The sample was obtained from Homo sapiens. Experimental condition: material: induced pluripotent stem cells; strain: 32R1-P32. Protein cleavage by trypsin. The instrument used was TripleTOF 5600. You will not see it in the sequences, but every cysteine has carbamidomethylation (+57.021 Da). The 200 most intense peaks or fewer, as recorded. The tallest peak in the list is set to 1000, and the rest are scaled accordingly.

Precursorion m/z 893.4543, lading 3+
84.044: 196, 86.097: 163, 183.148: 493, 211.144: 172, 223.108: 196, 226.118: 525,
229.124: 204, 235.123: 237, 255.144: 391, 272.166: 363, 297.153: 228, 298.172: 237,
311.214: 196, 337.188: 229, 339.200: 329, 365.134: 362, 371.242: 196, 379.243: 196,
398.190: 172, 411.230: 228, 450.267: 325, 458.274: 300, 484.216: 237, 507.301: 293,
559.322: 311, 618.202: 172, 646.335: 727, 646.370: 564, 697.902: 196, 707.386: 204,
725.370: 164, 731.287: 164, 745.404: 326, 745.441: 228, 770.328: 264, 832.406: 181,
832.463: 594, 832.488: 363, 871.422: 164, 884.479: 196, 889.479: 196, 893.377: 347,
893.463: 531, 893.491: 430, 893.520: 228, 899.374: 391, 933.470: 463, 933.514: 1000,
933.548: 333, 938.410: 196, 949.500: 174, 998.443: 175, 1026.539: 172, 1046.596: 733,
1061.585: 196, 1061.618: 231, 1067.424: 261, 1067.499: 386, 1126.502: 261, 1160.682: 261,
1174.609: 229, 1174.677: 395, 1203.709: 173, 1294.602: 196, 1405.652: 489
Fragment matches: 371.242 -> y_3 +VPR, 458.274 -> y_4 +S, 559.322 -> y_5 +T, 832.463 -> y_8 +SVS, 933.514 -> y_9 +T, 1046.596 -> y_10 +I, 226.118 -> b_3 +GAP, 339.200 -> b_4 +L, 507.301 -> b_6 +PA, 1405.652 -> b_14, 255.144 -> y_2-NH3, 893.463 -> prec+++, 337.188 -> PAPA internal, 84.044 -> imm. E-H2O, 86.097 -> imm. L/I
Leading candidate: GAPLPAPALEEDDEVQITSVSTSVPR - 0.90
Mods: none; Molecular formula: C115H188N30O43; Calculated mass: 2677.3447 Da; Error: -1.3 ppm; Share of listed intensity explained: 32%; Neutral mass: 2677.341 Da